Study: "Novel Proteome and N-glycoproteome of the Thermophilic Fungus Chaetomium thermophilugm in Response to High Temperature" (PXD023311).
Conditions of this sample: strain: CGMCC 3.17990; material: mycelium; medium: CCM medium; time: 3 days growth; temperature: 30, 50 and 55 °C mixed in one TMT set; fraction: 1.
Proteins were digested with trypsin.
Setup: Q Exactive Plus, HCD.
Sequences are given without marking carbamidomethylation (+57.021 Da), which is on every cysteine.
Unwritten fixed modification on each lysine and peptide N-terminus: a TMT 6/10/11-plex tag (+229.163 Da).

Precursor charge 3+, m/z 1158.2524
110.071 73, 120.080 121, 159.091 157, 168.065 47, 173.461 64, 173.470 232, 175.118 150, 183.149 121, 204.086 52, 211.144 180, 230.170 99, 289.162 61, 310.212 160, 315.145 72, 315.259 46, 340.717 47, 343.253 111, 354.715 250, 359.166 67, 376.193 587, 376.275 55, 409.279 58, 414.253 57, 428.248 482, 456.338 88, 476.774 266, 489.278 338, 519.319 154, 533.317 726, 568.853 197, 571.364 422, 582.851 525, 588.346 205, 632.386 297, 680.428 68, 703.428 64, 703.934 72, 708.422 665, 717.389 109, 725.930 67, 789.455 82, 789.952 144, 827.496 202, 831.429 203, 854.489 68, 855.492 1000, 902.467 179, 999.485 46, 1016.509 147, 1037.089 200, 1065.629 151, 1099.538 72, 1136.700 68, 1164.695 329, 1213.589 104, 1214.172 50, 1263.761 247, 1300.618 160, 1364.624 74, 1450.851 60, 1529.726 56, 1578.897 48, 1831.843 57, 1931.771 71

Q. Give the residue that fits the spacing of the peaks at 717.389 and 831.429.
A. A difference of 114.040 is observed; it matches asparagine (N), residue mass 114.043.

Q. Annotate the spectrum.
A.
175.118: y1 +R
289.162: y2 +N
376.193: y3 +S
489.278: y4 +I
588.346: y5 +V
717.389: y6 +E
831.429: y7 +N
902.467: y8 +A
1016.509: y9 +N
1364.624: y12 +SNM[+15.9949]
343.253: b1 +L
456.338: b2 +I
571.364: b3 +D
708.422: b4 +H
354.715: b4++
855.492: b5 +F
428.248: b5++
476.774: b6++ +P
1065.629: b7 +L
533.317: b7++
1164.695: b8 +V
582.851: b8++
1263.761: b9 +V
632.386: b9++
789.455: b11++ +WQ
359.166: y3-NH3
999.485: y9-NH3
1213.589: y11-CH4SO
1529.726: y14-CH4SO
1831.843: y18-CH4SO
1300.618: y24-H2O++
315.259: a1
680.428: a4
827.496: a5
1136.700: a8
183.149: int PL-CO
211.144: int PL
310.212: int PLV
315.145: int WQ
409.279: int PLVV
110.071: imm. H
120.080: imm. F
159.091: imm. W
230.170: whole tag
789.952: b11++ M+1

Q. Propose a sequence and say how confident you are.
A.
#1 LIDHFPLVVWQTGSGTQSNM[+15.9949]NANEVISNR (99%)

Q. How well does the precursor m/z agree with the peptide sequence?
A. With a calculated m/z of 1158.2542, the error comes to -1.6 ppm.

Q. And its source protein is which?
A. fumarate hydratase (CTHT_0012530, G0S168, Chaetomium thermophilum), residues 160 to 188.

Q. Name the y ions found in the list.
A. y1, y2, y3, y4, y5, y6, y7, y8, y9 and y12.